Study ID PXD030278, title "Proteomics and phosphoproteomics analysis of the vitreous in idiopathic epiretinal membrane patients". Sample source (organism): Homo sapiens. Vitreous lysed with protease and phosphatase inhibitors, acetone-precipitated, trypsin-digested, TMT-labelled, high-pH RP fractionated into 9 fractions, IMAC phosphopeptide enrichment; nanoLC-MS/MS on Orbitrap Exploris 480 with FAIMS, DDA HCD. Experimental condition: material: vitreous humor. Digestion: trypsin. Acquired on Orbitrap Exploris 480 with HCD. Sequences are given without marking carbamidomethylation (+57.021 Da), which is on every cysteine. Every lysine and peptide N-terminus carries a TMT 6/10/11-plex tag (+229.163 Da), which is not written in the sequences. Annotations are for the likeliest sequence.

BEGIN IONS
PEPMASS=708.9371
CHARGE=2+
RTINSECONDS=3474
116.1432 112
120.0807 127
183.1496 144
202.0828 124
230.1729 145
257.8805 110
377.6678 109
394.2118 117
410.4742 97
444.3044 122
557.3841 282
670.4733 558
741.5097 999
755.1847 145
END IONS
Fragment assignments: b2 (444.3044), b3 (557.3841), b4 (670.4733), b5 (741.5097), NS internal (202.0828), imm(F) (120.0807)
Hits:
1) LTLLAPLNSVF (medium)
Precursor neutral mass: 1415.860 Da